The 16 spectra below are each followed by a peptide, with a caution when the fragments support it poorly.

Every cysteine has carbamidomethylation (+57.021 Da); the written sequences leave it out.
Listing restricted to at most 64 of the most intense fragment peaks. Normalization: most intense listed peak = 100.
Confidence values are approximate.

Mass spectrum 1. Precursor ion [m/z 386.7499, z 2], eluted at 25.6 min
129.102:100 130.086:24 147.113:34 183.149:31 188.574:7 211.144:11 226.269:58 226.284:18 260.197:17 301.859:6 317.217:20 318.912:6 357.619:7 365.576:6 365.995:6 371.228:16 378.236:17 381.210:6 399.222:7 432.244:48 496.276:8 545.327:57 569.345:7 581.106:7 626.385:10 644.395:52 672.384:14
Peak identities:
147.113: y1 +K
260.197: y2 +L
317.217: y3 +G
432.244: y4 +N(deam)
545.327: y5 +L
644.395: y6 +V
626.385: b6
129.102: y1-H2O
130.086: y1-NH3
211.144: b2-NH3
496.276: b5-NH3
378.236: parent-NH3++
399.222: int. LN(deam)GL
Possible identities:
* KVLN(deam)GLK - high, 99%
Mods: deamidation on N4 | Organism: Chlamydomonas reinhardtii

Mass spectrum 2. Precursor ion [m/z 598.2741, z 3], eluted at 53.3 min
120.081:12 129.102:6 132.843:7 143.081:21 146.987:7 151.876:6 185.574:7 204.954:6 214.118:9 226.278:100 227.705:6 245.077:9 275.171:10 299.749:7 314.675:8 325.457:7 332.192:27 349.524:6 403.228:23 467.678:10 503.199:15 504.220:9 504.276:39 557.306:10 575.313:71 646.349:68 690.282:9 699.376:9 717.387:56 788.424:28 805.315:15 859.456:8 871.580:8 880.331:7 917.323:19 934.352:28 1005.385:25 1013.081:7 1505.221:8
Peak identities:
275.171: y3 +GAK
332.192: y4 +G
403.228: y5 +A
504.276: y6 +T
575.313: y7 +A
646.349: y8 +A
717.387: y9 +A
788.424: y10 +A
859.456: y11 +A
504.220: b5
690.282: b7 +AD
805.315: b8 +D
934.352: b9 +E
1005.385: b10 +A
129.102: y1-H2O
557.306: y7-H2O
314.675: y8-H2O++
699.376: y9-H2O
917.323: b9-NH3
143.081: int. AA
214.118: int. AAA
245.077: int. DE
120.081: immonium F
Possible identities:
* FGGNQADDEAAAAATAGGAK - high, 99%
Mods: none | Organism: Chlamydomonas reinhardtii

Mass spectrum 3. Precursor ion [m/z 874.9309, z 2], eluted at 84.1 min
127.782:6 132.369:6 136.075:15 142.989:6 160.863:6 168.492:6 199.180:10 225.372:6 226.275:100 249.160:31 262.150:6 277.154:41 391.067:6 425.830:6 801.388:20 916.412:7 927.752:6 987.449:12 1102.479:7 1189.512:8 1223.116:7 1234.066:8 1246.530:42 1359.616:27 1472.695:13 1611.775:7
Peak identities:
262.150: y2 +SR
801.388: y6
916.412: y7 +N(deam)
987.449: y8 +A
1102.479: y9 +D
1189.512: y10 +S
1246.530: y11 +G
1359.616: y12 +L
1472.695: y13 +I
277.154: b2 +YI
249.160: a2
136.075: immonium Y
Possible identities:
* YIILGSDAN(deam)NYYVSR - high, 98%
Mods: deamidation on N9

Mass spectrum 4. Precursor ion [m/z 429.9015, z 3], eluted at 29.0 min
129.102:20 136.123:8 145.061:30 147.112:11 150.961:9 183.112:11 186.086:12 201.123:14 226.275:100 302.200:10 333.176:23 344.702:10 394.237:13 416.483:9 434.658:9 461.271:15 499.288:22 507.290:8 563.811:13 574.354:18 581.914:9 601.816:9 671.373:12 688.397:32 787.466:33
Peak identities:
147.112: y1 +K
333.176: y3 +GE
461.271: y4 +K
574.354: y5 +L
688.397: y6 +N
344.702: y6++
787.466: y7 +V
394.237: y7++
145.061: b2 +SG
129.102: y1-H2O
671.373: y6-NH3
499.288: y9-H2O++
563.811: y10-NH3++
186.086: int. GQ
Possible identities:
* SGQEVVNLKGEK - high, 99%
Mods: none

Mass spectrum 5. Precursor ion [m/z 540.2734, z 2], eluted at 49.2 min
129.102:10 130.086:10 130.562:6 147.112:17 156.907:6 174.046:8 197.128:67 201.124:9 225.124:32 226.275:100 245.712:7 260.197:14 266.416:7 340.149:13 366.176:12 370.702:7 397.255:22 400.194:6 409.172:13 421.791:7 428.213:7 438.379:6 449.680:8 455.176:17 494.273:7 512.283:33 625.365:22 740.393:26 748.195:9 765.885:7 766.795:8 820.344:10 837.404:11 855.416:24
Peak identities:
147.112: y1 +K
260.197: y2 +L
397.255: y3 +H
512.283: y4 +D
625.365: y5 +I
740.393: y6 +D
370.702: y6++
855.416: y7 +D
428.213: y7++
225.124: b2 +(pyro)-EL
340.149: b3 +D
455.176: b4 +D
820.344: b7 +IDH
129.102: y1-H2O
130.086: y1-NH3
494.273: y4-H2O
837.404: y7-H2O
197.128: a2
366.176: int. IDH
Possible identities:
* (pyro)-ELDDIDHLK - medium, 75%

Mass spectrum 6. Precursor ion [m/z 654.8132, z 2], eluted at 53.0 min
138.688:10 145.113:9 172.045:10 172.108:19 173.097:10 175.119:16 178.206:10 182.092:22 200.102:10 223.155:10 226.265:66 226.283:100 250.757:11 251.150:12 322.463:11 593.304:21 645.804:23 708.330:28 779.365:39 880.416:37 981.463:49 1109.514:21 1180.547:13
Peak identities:
175.119: y1 +R
593.304: y4 +DW(kyn)L
708.330: y5 +D
779.365: y6 +A
880.416: y7 +T
981.463: y8 +T
1109.514: y9 +Q
1180.547: y10 +A
200.102: b2 +QA
182.092: b2-H2O
172.108: a2
645.804: parent-H2O++
Possible identities:
* QAQTTADDW(kyn)LR - fairly high, 85%
Mods: oxidation to kynurenine on W9 | Organism: Chlamydomonas reinhardtii

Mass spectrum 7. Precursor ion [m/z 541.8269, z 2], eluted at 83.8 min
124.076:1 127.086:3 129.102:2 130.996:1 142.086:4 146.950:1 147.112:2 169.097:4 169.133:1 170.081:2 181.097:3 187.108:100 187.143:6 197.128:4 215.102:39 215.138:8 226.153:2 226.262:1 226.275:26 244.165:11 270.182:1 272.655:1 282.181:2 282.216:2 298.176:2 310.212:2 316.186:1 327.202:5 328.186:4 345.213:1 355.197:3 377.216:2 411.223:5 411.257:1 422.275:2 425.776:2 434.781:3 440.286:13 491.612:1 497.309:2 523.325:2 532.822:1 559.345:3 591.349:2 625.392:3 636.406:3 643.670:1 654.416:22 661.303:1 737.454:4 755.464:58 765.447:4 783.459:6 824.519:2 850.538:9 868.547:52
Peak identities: nothing assigned
Possible identities: unknown

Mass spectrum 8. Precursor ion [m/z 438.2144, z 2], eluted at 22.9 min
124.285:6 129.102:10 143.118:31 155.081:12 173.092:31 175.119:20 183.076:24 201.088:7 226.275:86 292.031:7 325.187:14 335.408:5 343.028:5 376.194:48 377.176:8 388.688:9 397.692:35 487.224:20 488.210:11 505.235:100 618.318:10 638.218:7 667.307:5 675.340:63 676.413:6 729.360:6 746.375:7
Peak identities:
175.119: y1 +R
377.176: y3 +SN(deam)
505.235: y4 +Q
618.318: y5 +L
675.340: y6 +G
746.375: y7 +A
201.088: b2 +EA
487.224: y4-H2O
488.210: y4-NH3
183.076: b2-H2O
173.092: a2
Possible identities:
* EAGLQSN(deam)R - medium, 65%
* EAGLQ(deam)SNR - very low, 30%
Organism: Chlamydomonas reinhardtii

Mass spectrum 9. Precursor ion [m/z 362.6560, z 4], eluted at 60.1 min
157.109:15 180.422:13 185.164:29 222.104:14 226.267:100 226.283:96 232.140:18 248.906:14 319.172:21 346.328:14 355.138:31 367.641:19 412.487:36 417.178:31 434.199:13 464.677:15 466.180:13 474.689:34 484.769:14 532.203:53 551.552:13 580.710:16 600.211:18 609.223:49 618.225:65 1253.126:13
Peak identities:
232.140: y2 +GR
319.172: y3 +S
367.641: y6++ +VYD(ca)
417.178: y7++ +V
474.689: y8++ +D
532.203: y9++ +D
618.225: y11++ +GD
157.109: y1-H2O
466.180: y8-NH3++
580.710: y10-H2O++
609.223: y11-H2O++
185.164: a2
Possible identities:
* LVGDDDVVYDSGR, carrying a calcium ion in place of two protons (+37.947 Da) at an undetermined site - fairly high, 90%
Organism: Chlamydomonas reinhardtii

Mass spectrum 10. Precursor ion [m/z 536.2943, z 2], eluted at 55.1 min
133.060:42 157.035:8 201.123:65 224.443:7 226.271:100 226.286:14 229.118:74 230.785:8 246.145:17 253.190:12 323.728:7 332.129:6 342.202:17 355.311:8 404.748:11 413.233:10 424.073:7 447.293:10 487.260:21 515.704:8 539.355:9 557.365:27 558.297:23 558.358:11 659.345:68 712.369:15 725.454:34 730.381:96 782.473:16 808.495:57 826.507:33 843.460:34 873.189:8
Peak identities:
487.260: y4
558.297: y5 +A
659.345: y6 +T
730.381: y7 +A
843.460: y8 +L
229.118: b2 +DL
342.202: b3 +L
413.233: b4 +A
712.369: y7-H2O
201.123: a2
Possible identities:
* DLLATAQSPR - high, 99%
Mods: none

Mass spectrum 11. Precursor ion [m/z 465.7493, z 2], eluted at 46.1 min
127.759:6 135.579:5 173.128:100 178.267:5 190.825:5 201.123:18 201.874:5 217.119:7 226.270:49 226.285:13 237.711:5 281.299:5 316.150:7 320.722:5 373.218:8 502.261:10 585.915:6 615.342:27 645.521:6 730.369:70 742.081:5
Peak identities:
217.119: y2 +PT
373.218: y3 +R
502.261: y4 +E
615.342: y5 +I
730.369: y6 +D
201.123: b2 +SL
316.150: b3 +D
173.128: a2
Possible identities:
* SLDIERPT - high, 99%
Mods: none

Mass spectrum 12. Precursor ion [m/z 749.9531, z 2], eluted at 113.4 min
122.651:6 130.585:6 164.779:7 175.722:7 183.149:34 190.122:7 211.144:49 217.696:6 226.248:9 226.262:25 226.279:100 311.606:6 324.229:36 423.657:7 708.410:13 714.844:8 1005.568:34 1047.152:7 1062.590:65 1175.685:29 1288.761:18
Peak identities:
708.410: y6
1005.568: y9 +PVT
1062.590: y10 +G
1175.685: y11 +I
1288.761: y12 +L
211.144: b2 +PI
324.229: b3 +L
183.149: a2
Possible identities:
* PILIGPVTFVSLSR - fairly high, 90%
Mods: none

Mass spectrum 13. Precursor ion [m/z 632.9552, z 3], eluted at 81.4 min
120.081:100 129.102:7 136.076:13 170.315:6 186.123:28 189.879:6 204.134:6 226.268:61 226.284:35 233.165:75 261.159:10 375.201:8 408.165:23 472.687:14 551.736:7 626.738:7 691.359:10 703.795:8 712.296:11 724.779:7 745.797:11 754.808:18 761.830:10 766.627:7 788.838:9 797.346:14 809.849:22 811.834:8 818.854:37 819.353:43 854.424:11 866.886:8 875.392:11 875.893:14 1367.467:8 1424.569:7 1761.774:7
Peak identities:
204.134: y2 +GK
691.359: y7
854.424: y8 +Y
712.296: y13++
761.830: y14++ +V
818.854: y15++ +N
875.392: y16++ +I
261.159: b2 +FI
375.201: b3 +N
129.102: y1-H2O
186.123: y2-H2O
809.849: y15-H2O++
866.886: y16-NH3++
233.165: a2
120.081: immonium F
136.076: immonium Y
819.353: y15++ iso1
875.893: y16++ iso1
Possible identities:
* FINVSTDEVYGETSLGK with a calcium ion in place of two protons (+37.947 Da); the site is not settled - low, 40%

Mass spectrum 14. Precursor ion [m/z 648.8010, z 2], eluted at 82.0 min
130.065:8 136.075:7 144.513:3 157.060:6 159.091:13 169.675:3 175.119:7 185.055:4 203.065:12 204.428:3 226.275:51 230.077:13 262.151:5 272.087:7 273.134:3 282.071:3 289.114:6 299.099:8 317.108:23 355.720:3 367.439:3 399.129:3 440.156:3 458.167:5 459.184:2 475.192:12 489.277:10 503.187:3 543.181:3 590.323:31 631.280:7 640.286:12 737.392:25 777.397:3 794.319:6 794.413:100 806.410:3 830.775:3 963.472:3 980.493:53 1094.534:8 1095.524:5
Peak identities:
175.119: y1 +R
262.151: y2 +S
489.277: y4 +NL
590.323: y5 +T
737.392: y6 +F
794.413: y7 +G
980.493: y8 +W
1094.534: y9 +N
203.065: b2 +SN(deam)
317.108: b3 +N
503.187: b4 +W
963.472: y8-NH3
185.055: b2-H2O
299.099: b3-H2O
543.181: b5-NH3
289.114: a3
475.192: a4
640.286: parent-NH3++
230.077: int. N(deam)N
159.091: immonium W
Possible identities:
* SN(deam)NWGFTNLSR - fairly high, 95%
Mods: deamidation on N2 | Organism: Chlamydomonas reinhardtii

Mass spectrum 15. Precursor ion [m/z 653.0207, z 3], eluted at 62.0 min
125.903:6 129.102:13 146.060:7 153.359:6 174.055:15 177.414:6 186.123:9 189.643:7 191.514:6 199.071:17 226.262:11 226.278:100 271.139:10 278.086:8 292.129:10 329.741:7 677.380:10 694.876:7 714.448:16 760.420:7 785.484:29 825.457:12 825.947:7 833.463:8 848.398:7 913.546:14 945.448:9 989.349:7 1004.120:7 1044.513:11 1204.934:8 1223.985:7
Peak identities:
714.448: y7
785.484: y8 +A
913.546: y9 +Q
833.463: y16++
292.129: b2 +TW(kyn)
945.448: b8
1044.513: b9 +V
129.102: y1-H2O
760.420: y15-H2O++
271.139: int. QAA
Possible identities:
* TW(kyn)QGKPENVQAAQAALLK - low, 40%

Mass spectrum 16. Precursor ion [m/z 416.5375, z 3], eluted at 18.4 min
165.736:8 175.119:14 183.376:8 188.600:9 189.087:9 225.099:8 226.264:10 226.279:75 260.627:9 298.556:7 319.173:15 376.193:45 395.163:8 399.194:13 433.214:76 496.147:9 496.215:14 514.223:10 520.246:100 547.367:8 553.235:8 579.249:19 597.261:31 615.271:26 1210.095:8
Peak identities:
175.119: y1 +R
319.173: y3 +GS
376.193: y4 +G
188.600: y4++
433.214: y5 +G
520.246: y6 +S
260.627: y6++
189.087: b2 +ST
514.223: b5 +SHT
615.271: b6 +T
395.163: b4-H2O
496.215: b5-H2O
597.261: b6-H2O
399.194: b8-H2O++
225.099: int. SH
Possible identities:
* STSHTTISGGGSR - high, 99%
Mods: none | Organism: Homo sapiens

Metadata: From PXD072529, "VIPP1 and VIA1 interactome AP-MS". Species in the dataset: Synechocystis sp. PCC 6803 and Chlamydomonas reinhardtii. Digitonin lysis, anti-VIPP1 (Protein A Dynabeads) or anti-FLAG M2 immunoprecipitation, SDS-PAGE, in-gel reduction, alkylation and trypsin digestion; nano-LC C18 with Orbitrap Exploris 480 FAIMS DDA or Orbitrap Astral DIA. Sample details: extract: co-immunoprecipitation eluate, in-gel trypsin digest. Peptides were generated by digestion with trypsin. The method of fragmentation was HCD.